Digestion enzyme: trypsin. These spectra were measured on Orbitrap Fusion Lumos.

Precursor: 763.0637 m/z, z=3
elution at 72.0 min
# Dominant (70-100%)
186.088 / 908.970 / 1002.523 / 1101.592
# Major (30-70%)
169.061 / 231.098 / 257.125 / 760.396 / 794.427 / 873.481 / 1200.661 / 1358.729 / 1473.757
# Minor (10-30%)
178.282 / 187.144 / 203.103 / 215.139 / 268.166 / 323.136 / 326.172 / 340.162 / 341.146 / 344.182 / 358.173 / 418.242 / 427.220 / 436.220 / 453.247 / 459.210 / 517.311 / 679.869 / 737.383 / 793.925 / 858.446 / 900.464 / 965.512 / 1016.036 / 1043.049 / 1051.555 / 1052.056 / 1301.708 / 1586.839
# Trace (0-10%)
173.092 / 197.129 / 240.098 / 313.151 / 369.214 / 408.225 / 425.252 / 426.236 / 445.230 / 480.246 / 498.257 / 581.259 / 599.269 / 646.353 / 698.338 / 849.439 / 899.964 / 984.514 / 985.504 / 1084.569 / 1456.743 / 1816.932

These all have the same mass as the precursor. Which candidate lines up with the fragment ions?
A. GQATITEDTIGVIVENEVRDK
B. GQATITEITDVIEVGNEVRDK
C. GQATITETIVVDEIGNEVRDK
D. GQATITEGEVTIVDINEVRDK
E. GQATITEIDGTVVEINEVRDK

Candidate E, GQATITEIDGTVVEINEVRDK.

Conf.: 0.99
Ions assigned:
mz,ion
169.061,b2-NH3
173.092,int(AT)
186.088,b2
187.144,int(TI-CO)
197.129,int(TI-H2O)
203.103,int(TE-CO)
215.139,int(TI)
231.098,int(TE)
240.098,b3-NH3
257.125,b3
326.172,int(ITE-H2O)
340.162,b4-H2O
341.146,b4-NH3
344.182,int(ITE)
358.173,b4
418.242,y3
445.230,int(TITE)
453.247,b5-H2O
459.210,int(TEID)
517.311,y4
646.353,y5
679.869,y12^2
737.383,y13^2
760.396,y6
793.925,y14^2
794.427,y14^2 M+1
849.439,y15-H2O^2
858.446,y15^2
873.481,y7
899.964,y16-H2O^2
900.464,y16-NH3^2
908.970,y16^2
965.512,y17^2
984.514,y8-H2O
985.504,y8-NH3
1002.523,y8
1016.036,y18^2
1043.049,y19-NH3^2
1051.555,y19^2
1052.056,y19^2 M+1
1084.569,y9-NH3
1101.592,y9
1200.661,y10
1301.708,y11
1358.729,y12
1456.743,y13-NH3
1473.757,y13
1586.839,y14
1816.932,y16